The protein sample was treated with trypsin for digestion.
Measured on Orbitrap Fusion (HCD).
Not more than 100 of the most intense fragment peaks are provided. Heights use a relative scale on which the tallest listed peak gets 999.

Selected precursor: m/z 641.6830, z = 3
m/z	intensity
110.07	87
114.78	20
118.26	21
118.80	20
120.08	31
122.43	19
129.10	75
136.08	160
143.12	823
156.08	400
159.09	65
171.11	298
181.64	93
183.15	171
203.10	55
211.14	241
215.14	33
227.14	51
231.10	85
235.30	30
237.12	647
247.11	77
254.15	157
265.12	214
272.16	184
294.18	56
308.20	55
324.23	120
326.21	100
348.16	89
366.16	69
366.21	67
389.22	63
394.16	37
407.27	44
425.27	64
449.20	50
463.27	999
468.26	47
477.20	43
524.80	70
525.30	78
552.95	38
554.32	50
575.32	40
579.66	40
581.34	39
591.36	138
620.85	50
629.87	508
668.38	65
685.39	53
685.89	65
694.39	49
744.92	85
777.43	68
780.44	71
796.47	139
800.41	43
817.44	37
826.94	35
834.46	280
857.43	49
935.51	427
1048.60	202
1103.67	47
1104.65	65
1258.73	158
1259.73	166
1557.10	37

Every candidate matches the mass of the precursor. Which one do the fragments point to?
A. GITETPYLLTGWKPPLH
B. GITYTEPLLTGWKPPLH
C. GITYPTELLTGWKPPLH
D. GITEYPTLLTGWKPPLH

It is B, GITYTEPLLTGWKPPLH. Matched b and y ion counts: 14 for A, 18 for B, 15 for C and 14 for D.

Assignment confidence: 99%
What each peak is: Imm-H at 110.07, Imm-Y at 136.08, a2 at 143.12, y1 at 156.08, Imm-W at 159.09, b2 at 171.11, int(PL-CO) at 183.15, int(TE-CO) at 203.10, int(PL) at 211.14, int(IT) at 215.14, int(TE) at 231.10, int(TY-CO) at 237.12, int(TY-H2O) at 247.11, b3-H2O at 254.15, int(TY) at 265.12, b3 at 272.16, int(PPL) at 308.20, int(PLL) at 324.23, int(TYT-H2O) at 348.16, int(TYT) at 366.16, y3 at 366.21, y6++ at 389.22, int(YTE) at 394.16, int(PLLT) at 425.27, y4 at 463.27, y8++ at 468.26, y9++ at 524.80, y9++ isotope at 525.30, y10++ at 581.34, y5 at 591.36, y11-H2O++ at 620.85, y11++ at 629.87, int(PLLTGW) at 668.38, y12-H2O++ at 685.39, y12-NH3++ at 685.89, y12++ at 694.39, y13++ at 744.92, y6 at 777.43, y7-NH3 at 817.44, y7 at 834.46, b8-H2O at 857.43, y8 at 935.51, y9 at 1048.60, y11 at 1258.73, y11 isotope at 1259.73